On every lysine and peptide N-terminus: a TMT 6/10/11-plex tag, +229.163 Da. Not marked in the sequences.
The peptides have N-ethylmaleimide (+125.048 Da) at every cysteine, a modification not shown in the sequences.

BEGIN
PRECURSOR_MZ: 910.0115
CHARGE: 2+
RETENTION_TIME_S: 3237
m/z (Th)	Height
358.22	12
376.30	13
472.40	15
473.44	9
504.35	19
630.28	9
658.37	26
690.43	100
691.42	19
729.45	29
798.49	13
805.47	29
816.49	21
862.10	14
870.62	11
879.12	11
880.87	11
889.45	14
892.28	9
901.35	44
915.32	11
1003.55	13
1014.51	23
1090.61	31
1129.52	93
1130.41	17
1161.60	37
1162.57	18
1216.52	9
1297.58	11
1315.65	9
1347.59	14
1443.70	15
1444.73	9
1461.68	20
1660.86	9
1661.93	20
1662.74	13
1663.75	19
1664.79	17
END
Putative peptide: QNWASVVDSVQK
Estimated probability: 0.99
Other contenders: nothing close
Precursor error: +2.4 ppm
Explained intensity: 81%
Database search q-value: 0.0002
Marked peaks: 376.30 y1; 504.35 y2; 690.43 y4; 805.47 y5; 1003.55 y7; 1090.61 y8; 1161.60 y9; 1347.59 y10; 1461.68 y11; 358.22 b1; 472.40 b2; 658.37 b3; 729.45 b4; 816.49 b5; 915.32 b6; 1014.51 b7; 1129.52 b8; 1216.52 b9; 1315.65 b10; 1443.70 b11; 798.49 b5-H2O; 1297.58 b10-H2O; 630.28 a3; 901.35 prec-H2O 2+; 691.42 y4 isotope; 1130.41 b8 isotope; 1162.57 y9 isotope; 1444.73 b11 isotope

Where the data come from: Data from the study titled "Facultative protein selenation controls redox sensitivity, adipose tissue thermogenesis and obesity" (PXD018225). Origin (species): Mus musculus. Digestion enzyme: trypsin. The instrument in this experiment was LTQ Orbitrap Velos; ions were fragmented by CID. The fragment scans are low resolution (about ±0.5 m/z).